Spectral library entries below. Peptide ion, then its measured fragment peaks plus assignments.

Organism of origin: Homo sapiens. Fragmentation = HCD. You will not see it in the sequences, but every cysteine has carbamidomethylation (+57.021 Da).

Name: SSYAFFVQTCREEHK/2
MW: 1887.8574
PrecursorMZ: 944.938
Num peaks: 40
266.16 12 y2-18
284.17 41 y2
320.12 62 b3-18
338.13 41 b3
409.17 53 b4
528.24 12 a5
541.30 13
556.24 11 b5
560.75 50
703.32 11 b6
741.35 17
776.87 11
857.90 16 y13^2
858.39 46 y6
859.46 100
871.88 12 b14^2
872.38 37
880.88 29
881.39 37
927.43 11
935.93 46 p-18^2
936.42 62 p-17^2
959.43 52 y7
960.42 26
975.51 14
976.54 26
1071.47 12
1087.49 66 y8
1186.56 80 y9
1188.54 30
1333.63 72 y10
1477.66 14
1480.69 41 y11
1481.70 41 y11 isotope
1520.76 11
1521.76 42
1551.72 16 y12
1605.72 48 b13
1606.70 66
1851.22 13
ID confidence: high

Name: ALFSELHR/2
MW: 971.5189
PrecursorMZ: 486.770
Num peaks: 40
110.07 4 imm H
120.08 44 imm F
157.13 63 a2
158.09 2 y1-17
175.12 19 y1
185.13 24 b2
207.11 5 int FS-28
217.10 2 int FS-18
233.16 5 int LF-28
235.11 4 int FS
252.15 3
255.02 2
261.16 2 int LF
287.17 3
295.15 3 y2-17
312.18 11 y2
321.17 6 y5^2
332.20 2 b3
346.14 2 int FSE-18
364.15 2 int FSE
385.70 3 y6-18^2
394.71 23 y6^2
425.26 21 y3
442.24 1 y7-18^2
451.25 4 y7^2
455.97 3
496.99 4
536.29 1 y4-18
554.30 22 y4
581.30 2
586.30 1
614.29 2
623.33 4 y5-18
624.31 3 y5-17
641.34 78 y5
651.32 3
770.39 6 y6-18
771.38 7 y6-17
788.40 100 y6
901.49 2 y7
ID confidence: fairly high

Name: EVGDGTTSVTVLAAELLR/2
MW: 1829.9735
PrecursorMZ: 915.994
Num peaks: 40
147.11 4
175.12 12 y1
183.11 8
201.12 19 a2
211.11 10 b2-18
229.12 7 b2
230.08 8 int GDG
253.09 4
258.11 4
285.12 4
313.11 7
383.16 8 b4-18
401.29 8 y3
412.18 4
430.20 8
440.18 9 b5-18
523.22 10
524.25 10
530.33 12 y4
541.23 12 b6-18
543.28 9
601.37 31 y5
606.25 7
624.26 18
637.33 11
642.28 4 b7-18
672.40 41 y6
693.28 10
711.30 8
785.49 54 y7
810.37 9
884.56 35 y8
985.61 100 y9
1084.68 35 y10
1171.71 48 y11
1173.66 37
1272.76 43 y12
1373.81 11 y13
1430.83 16 y14
1602.87 10 y16
ID confidence: high

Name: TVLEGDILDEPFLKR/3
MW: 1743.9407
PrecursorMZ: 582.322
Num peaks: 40
128.11 6
129.10 11
159.09 5
173.13 100 a2
175.12 15 y1
201.12 37 b2
215.14 16 int LE-28
243.14 13 int LE
256.00 7
274.01 8
284.01 24
284.09 7 int EGD-18
286.14 8 int GDI
297.03 10
302.10 8 int EGD
315.04 39
364.94 5
369.18 8
387.19 6
397.17 6
415.18 13 int LEGD
466.95 15
471.99 13
479.97 5
484.97 12
496.99 12
500.27 5 b5
522.27 8
528.27 5
635.35 4
651.86 9 y11^2
660.42 42 y5
771.45 6 y6-18
772.92 6 y13^2
789.47 32 y6
821.43 5
904.49 29 y7
1017.58 26 y8
1130.66 5 y9
1302.70 8 y11
ID confidence: high